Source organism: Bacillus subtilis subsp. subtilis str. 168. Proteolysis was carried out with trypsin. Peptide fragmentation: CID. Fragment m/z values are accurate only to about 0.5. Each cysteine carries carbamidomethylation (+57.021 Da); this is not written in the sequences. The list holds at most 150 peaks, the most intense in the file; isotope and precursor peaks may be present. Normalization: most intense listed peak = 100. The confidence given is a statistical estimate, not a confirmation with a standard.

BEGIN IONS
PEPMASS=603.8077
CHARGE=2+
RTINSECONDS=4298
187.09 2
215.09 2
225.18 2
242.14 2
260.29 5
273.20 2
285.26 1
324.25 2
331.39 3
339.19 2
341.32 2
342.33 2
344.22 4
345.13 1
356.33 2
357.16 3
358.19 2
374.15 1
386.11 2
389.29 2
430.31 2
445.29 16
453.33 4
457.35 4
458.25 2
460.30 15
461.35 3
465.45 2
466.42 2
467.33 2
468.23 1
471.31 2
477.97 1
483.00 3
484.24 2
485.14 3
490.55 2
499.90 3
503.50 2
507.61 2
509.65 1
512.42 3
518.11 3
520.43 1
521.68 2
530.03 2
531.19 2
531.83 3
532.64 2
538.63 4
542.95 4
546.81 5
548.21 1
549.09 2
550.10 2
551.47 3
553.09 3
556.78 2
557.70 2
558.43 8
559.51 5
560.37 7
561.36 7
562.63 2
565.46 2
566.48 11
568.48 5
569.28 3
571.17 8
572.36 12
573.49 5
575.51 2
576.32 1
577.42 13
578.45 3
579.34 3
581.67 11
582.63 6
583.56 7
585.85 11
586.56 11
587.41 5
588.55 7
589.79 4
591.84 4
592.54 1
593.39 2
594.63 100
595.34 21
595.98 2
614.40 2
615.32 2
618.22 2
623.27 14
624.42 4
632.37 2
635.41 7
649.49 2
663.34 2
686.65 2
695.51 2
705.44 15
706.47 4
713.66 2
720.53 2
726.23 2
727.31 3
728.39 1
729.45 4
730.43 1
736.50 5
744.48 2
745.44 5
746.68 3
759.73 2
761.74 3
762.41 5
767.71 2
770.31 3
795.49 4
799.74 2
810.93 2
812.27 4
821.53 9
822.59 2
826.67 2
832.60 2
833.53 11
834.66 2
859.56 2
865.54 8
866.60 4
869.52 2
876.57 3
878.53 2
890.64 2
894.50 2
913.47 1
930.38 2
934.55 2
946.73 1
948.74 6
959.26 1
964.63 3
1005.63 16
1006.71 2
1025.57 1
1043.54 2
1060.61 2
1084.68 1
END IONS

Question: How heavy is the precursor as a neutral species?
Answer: Take the m/z, subtract 1.00728, multiply what remains by 2, and you get 1205.601 Da.

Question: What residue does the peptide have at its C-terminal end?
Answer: K = lysine.

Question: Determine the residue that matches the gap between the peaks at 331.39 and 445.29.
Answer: The interval measures 113.90 and matches asparagine (N), residue mass 114.04.

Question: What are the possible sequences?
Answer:
#1 SNGDQFINALK | 0.99

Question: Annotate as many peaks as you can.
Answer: 260.29 -> y2 +LK, 331.39 -> y3 +A, 445.29 -> y4 +N, 558.43 -> y5 +I, 705.44 -> y6 +F, 833.53 -> y7 +Q, 1005.63 -> y9 +GD, 762.41 -> b7, 1060.61 -> b10 +NAL, 357.16 -> b4-NH3, 632.37 -> b6-NH3, 745.44 -> b7-NH3, 1043.54 -> b10-NH3, 594.63 -> parent-H2O(2+), 706.47 -> y6 13C, 834.66 -> y7 13C, 1006.71 -> y9 13C

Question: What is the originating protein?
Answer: Probable anti-sigma-M factor YhdL (yhdL, O07581), residues 280 to 290.

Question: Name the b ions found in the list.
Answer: b7 and b10.

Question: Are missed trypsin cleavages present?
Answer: No.

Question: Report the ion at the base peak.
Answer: The m/z 594.63 peak is parent-H2O(2+), meaning the whole peptide after loss of water.